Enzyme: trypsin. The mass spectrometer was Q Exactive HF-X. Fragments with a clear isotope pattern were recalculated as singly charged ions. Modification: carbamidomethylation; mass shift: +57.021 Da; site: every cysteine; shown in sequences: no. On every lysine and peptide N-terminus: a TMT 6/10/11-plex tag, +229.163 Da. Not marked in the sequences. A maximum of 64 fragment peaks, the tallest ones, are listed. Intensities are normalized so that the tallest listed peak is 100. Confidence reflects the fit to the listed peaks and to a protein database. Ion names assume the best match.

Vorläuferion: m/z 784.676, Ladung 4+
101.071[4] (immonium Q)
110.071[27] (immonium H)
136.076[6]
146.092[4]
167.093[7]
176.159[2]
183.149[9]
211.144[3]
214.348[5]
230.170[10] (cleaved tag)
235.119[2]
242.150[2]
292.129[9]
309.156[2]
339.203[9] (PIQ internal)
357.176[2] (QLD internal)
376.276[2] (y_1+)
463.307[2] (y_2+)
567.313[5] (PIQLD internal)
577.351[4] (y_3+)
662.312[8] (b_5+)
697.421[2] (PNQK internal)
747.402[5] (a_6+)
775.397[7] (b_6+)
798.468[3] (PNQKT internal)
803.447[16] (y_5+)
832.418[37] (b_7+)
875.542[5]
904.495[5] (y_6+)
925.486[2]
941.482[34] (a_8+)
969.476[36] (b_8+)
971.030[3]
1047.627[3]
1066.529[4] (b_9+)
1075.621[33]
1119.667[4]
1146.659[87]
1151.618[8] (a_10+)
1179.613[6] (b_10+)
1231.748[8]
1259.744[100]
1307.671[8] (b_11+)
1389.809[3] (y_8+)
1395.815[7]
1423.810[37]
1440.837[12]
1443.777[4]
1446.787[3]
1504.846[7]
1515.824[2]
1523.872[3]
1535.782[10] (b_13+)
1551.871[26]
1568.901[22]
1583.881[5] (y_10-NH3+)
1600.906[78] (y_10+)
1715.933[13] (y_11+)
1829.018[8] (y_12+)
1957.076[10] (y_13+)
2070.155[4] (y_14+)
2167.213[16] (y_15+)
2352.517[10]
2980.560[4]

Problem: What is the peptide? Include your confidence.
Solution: AGCSGLGHPIQLDPNQKTPENSK
Certainty: 99%

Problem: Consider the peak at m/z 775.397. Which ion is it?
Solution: The identity of the m/z 775.397 peak is b_6+: the first 6 residues (AGCSGL), charge 1+.

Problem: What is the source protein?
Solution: 2'-5'-oligoadenylate synthase 3 (OAS3, Q9Y6K5), residues 348 to 370.